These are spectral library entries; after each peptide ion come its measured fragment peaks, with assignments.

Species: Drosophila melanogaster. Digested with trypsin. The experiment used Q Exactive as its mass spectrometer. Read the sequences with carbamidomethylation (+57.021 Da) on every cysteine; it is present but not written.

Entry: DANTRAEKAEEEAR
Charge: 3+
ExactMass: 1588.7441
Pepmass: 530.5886
peakList:
- [110.071, 15.1]
- [129.102, 79.4]
- [130.086, 6.3]
- [136.075, 10.7]
- [141.066, 18.8]
- [146.060, 11.0]
- [147.113, 7.1]
- [158.092, 9.2, "y1-17"]
- [159.076, 94.7, "a2"]
- [169.061, 4.1, "b2-18"]
- [173.092, 15.5, "internal AE-28"]
- [175.119, 31.3, "y1"]
- [186.087, 12.9, "internal AN"]
- [187.071, 35.9, "b2"]
- [201.087, 11.7, "internal AE"]
- [201.124, 4.1]
- [208.016, 7.5]
- [210.025, 31.5]
- [216.097, 11.9, "internal NT"]
- [246.156, 63.4, "y2"]
- [257.123, 7.0]
- [289.159, 6.0]
- [375.199, 22.5, "y3"]
- [416.259, 8.9]
- [416.708, 12.1, "y7(2+)"]
- [421.729, 6.8]
- [468.568, 10.7, "y12(3+)"]
- [470.236, 24.6, "b9-18(2+)"]
- [479.240, 24.5, "b9(2+)"]
- [486.237, 9.7]
- [492.246, 43.0, "y13(3+)"]
- [495.903, 7.0]
- [504.240, 62.6, "y4"]
- [516.752, 7.2, "y9(2+)"]
- [518.911, 8.5]
- [521.232, 26.0]
- [524.586, 25.3, "precursor-18(3+)"]
- [543.763, 7.6, "b10(2+)"]
- [558.264, 9.4, "b5"]
- [594.802, 7.8, "y10(2+)"]
- [604.313, 4.1]
- [615.266, 13.2]
- [629.305, 9.9, "b6"]
- [633.283, 95.9, "y5"]
- [636.810, 7.6, "y11-17(2+)"]
- [645.325, 32.1, "y11(2+)"]
- [675.354, 18.9]
- [693.342, 8.5, "y12-18(2+)"]
- [693.837, 21.0, "y12-17(2+)"]
- [700.374, 16.3]
- [702.347, 88.1, "y12(2+)"]
- [704.321, 100.0, "y6"]
- [707.832, 9.0]
- [730.348, 10.2, "a7"]
- [737.865, 10.3, "y13(2+)"]
- [741.317, 4.0, "b7-17"]
- [743.348, 10.3]
- [758.342, 53.0, "b7"]
- [771.413, 6.5]
- [775.368, 19.5]
- [804.399, 13.9]
- [832.414, 15.5, "y7"]
- [875.437, 14.2]
- [886.437, 27.7, "b8"]
Probability correct: 0.99

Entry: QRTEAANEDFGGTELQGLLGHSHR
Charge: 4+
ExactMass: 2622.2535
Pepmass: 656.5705
peakList:
- [187.107, 7.4]
- [189.086, 6.4]
- [199.180, 6.8]
- [201.123, 47.7]
- [210.025, 83.3]
- [216.097, 6.3, "internal GGT"]
- [217.081, 15.5]
- [217.136, 8.0]
- [229.118, 37.5]
- [235.107, 46.2]
- [244.091, 8.6]
- [263.102, 30.5]
- [312.177, 6.4, "y2"]
- [313.154, 25.9]
- [325.999, 6.8]
- [327.129, 7.2]
- [344.144, 100.0]
- [399.208, 9.1, "y3"]
- [446.025, 21.8]
- [463.217, 7.9]
- [491.209, 9.3]
- [494.259, 6.4, "y9-17(2+)"]
- [515.257, 10.2, "b4"]
- [536.265, 9.3, "y4"]
- [551.255, 6.5]
- [559.315, 10.8, "y10(2+)"]
- [569.269, 9.5, "b5-17"]
- [586.293, 25.9, "b5"]
- [593.289, 31.2, "y5"]
- [629.328, 8.5]
- [633.281, 9.4]
- [640.306, 9.5, "b6-17"]
- [651.320, 9.5]
- [674.362, 15.9, "y12(2+)"]
- [677.850, 13.1]
- [702.869, 16.3, "y13(2+)"]
- [704.316, 20.7]
- [706.374, 23.7, "y6"]
- [722.376, 9.4, "y14-18(2+)"]
- [723.362, 9.4]
- [731.379, 53.4, "y14(2+)"]
- [754.351, 7.2, "b7-17"]
- [771.373, 18.2, "b7"]
- [772.367, 10.0]
- [793.387, 8.8]
- [794.385, 9.5]
- [804.917, 19.0, "y15(2+)"]
- [805.411, 26.2]
- [807.406, 7.6]
- [817.403, 15.3]
- [819.465, 10.9, "y7"]
- [828.420, 7.3]
- [862.428, 13.6, "y16(2+)"]
- [876.479, 34.4, "y8"]
- [900.417, 6.2, "b8"]
- [930.482, 11.4]
- [998.412, 14.5, "b9-17"]
- [1004.535, 21.2, "y9"]
- [1005.551, 11.9]
- [1015.440, 36.8, "b9"]
- [1054.442, 6.4]
- [1063.481, 6.7]
- [1117.618, 10.9, "y10"]
- [1162.533, 6.2]
Probability correct: 0.99

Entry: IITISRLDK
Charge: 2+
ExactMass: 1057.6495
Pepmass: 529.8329
peakList:
- [74.061, 5.2, "imm(T)"]
- [84.045, 9.6]
- [84.081, 15.2, "imm(K-17)"]
- [85.011, 1.8]
- [86.097, 100.0, "imm(L/I)"]
- [87.056, 2.0]
- [88.039, 1.7, "imm(D)"]
- [92.017, 4.8]
- [101.071, 2.0]
- [102.055, 11.2]
- [103.021, 1.6]
- [104.053, 3.5]
- [110.071, 8.3]
- [120.081, 1.8]
- [123.988, 4.0]
- [129.102, 21.7, "y1-18"]
- [130.086, 8.6, "y1-17"]
- [136.076, 4.0]
- [147.113, 10.5, "y1"]
- [151.996, 4.5]
- [159.092, 1.7]
- [160.042, 5.3]
- [173.128, 1.7, "internal IS-28"]
- [175.119, 7.0]
- [176.020, 1.7]
- [178.053, 7.9]
- [184.040, 4.7]
- [186.123, 3.6]
- [187.144, 7.9, "internal IT-28"]
- [192.014, 1.9]
- [192.999, 2.1]
- [199.180, 44.3, "a2"]
- [201.123, 5.8, "internal IS"]
- [210.025, 67.8]
- [212.022, 3.3]
- [215.139, 2.2, "internal IT"]
- [227.175, 11.4, "b2"]
- [288.203, 3.6]
- [303.177, 6.5]
- [318.979, 23.2]
- [328.224, 3.4, "b3"]
- [416.749, 4.2, "y7(2+)"]
- [473.290, 4.6, "y8(2+)"]
- [473.789, 5.0, "y8(2+) 13C"]
- [489.241, 9.8]
- [520.824, 2.1, "precursor-18(2+)"]
- [580.794, 2.0]
- [604.268, 15.8]
- [618.354, 6.2, "y5"]
- [627.346, 4.5]
- [676.322, 4.3]
- [686.375, 4.9]
- [704.391, 7.3]
- [717.350, 1.9]
- [718.358, 4.5]
- [731.442, 7.6, "y6"]
- [741.383, 4.0]
- [815.463, 3.8, "y7-17"]
- [832.489, 39.1, "y7"]
- [843.434, 3.9]
- [870.430, 5.5]
- [871.431, 6.1]
- [874.456, 1.7]
- [945.569, 2.2, "y8"]
Probability correct: 0.95

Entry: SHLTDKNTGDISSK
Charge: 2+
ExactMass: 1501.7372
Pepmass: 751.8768
peakList:
- [110.072, 100.0, "imm(H)"]
- [129.102, 13.7, "y1-18"]
- [130.087, 3.4, "y1-17"]
- [147.113, 14.2, "y1"]
- [156.078, 4.0]
- [175.120, 3.4]
- [197.103, 3.8, "a2"]
- [207.087, 4.3, "b2-18"]
- [208.072, 6.6]
- [210.025, 23.8]
- [225.098, 52.3, "b2"]
- [234.145, 4.2, "y2"]
- [235.083, 4.4]
- [252.109, 35.0]
- [266.159, 4.3]
- [284.171, 13.9]
- [321.176, 11.0, "y3"]
- [338.183, 23.3, "b3"]
- [434.260, 4.2, "y4"]
- [458.949, 3.8]
- [635.809, 4.5]
- [639.833, 4.4, "y12(2+)"]
- [687.241, 4.3]
- [707.355, 6.3, "y7"]
- [742.278, 15.6]
- [742.762, 5.9]
- [742.871, 17.3, "precursor-18(2+)"]
- [821.396, 5.8, "y8"]
- [949.499, 5.7, "y9"]
- [1064.512, 12.0, "y10"]
- [1069.486, 6.4, "b10"]
- [1163.190, 4.9]
- [1163.432, 6.8]
- [1165.574, 30.8, "y11"]
- [1201.395, 4.0]
- [1218.418, 5.4]
- [1250.462, 16.3]
- [1278.647, 18.2, "y12"]
- [1346.495, 4.3]
- [1364.522, 23.8]
- [1365.489, 5.9]
Probability correct: 0.99

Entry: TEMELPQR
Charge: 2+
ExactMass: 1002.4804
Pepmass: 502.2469
peakList:
- [70.066, 24.4, "imm(P)"]
- [72.081, 26.7]
- [74.061, 23.6, "a1"]
- [84.045, 14.2, "imm(E-18)"]
- [84.081, 30.7]
- [85.011, 3.7]
- [86.097, 87.2, "imm(L/I)"]
- [92.017, 3.6]
- [96.933, 11.4]
- [101.072, 5.7, "imm(Q)"]
- [102.055, 14.2, "imm(E)"]
- [104.053, 17.4, "imm(M)"]
- [110.072, 11.8]
- [112.087, 4.1, "imm(R-17)"]
- [120.081, 14.7]
- [127.087, 3.4]
- [129.102, 42.5]
- [130.086, 11.3]
- [136.076, 19.7]
- [140.070, 11.8]
- [145.097, 5.1]
- [147.113, 17.2]
- [155.082, 11.5]
- [159.076, 6.1]
- [168.065, 6.0]
- [173.127, 4.3]
- [175.119, 32.8, "y1"]
- [178.054, 4.3]
- [183.114, 4.7]
- [185.092, 14.4]
- [185.165, 4.4]
- [187.072, 4.0]
- [203.103, 95.6, "a2"]
- [203.120, 5.1]
- [210.025, 38.2]
- [211.009, 3.4]
- [213.160, 3.8]
- [215.138, 5.5]
- [228.136, 5.6]
- [229.117, 4.1]
- [231.097, 86.5, "b2"]
- [233.096, 4.3, "internal EM-28"]
- [261.090, 15.3, "internal EM"]
- [292.929, 38.9]
- [302.150, 4.0]
- [310.941, 15.8]
- [344.131, 3.5, "b3-18"]
- [362.137, 3.8, "b3"]
- [383.206, 13.0, "y3-17"]
- [400.230, 74.4, "y3"]
- [444.297, 3.6]
- [449.682, 23.8]
- [461.514, 3.4]
- [470.693, 4.9]
- [471.186, 13.5]
- [479.697, 30.8]
- [513.314, 42.2, "y4"]
- [533.276, 3.7]
- [630.282, 3.7]
- [642.355, 46.5, "y5"]
- [773.396, 100.0, "y6"]
- [775.385, 3.7]
- [964.462, 6.2]
- [965.481, 4.8]
Probability correct: 0.99

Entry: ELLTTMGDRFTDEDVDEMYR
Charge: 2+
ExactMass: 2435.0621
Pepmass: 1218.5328
peakList:
- [168.066, 6.2]
- [175.118, 29.2, "y1"]
- [178.053, 6.8]
- [186.075, 20.1]
- [202.081, 4.5]
- [204.086, 33.0]
- [210.024, 26.3]
- [211.142, 4.7]
- [215.140, 4.6, "a2"]
- [243.132, 5.9, "b2"]
- [304.159, 8.8]
- [321.152, 4.9, "y2-17"]
- [325.109, 4.3]
- [330.163, 6.4]
- [355.162, 7.0]
- [380.144, 4.7]
- [383.153, 4.3]
- [385.169, 5.6]
- [403.181, 4.0]
- [439.250, 4.1, "b4-18"]
- [469.222, 16.8, "y3"]
- [540.304, 4.7, "b5-18"]
- [580.250, 5.4, "y4-18"]
- [590.309, 5.3]
- [598.264, 100.0, "y4"]
- [713.286, 7.4, "y5"]
- [716.326, 4.4]
- [788.335, 58.2, "y12(2+)"]
- [812.357, 78.7, "y6"]
- [861.412, 6.4, "b8"]
- [927.385, 8.1, "y7"]
- [927.960, 5.8]
- [1017.526, 5.8]
- [1056.424, 84.5, "y8"]
- [1057.444, 31.1]
- [1101.492, 5.7]
- [1102.481, 5.7]
- [1154.042, 6.6]
- [1154.522, 19.5]
- [1171.462, 5.7, "y9"]
- [1196.530, 24.0]
- [1209.538, 98.8, "precursor-18(2+)"]
- [1265.621, 5.9, "b11"]
- [1283.626, 6.2]
- [1300.638, 6.5]
- [1339.645, 24.8]
- [1380.646, 76.2, "b12"]
- [1419.553, 12.6, "y11"]
- [1509.686, 13.6, "b13"]
- [1606.703, 6.7, "b14-18"]
- [1624.718, 56.2, "b14"]
- [1723.782, 8.0, "b15"]
- [1730.696, 6.5, "y14-17"]
- [1734.814, 14.8]
- [1735.830, 24.4]
- [1791.881, 13.4]
- [1820.777, 6.7, "b16-18"]
- [1838.811, 73.1, "b16"]
- [1967.881, 16.6, "b17"]
- [2262.970, 8.1]
Probability correct: 0.99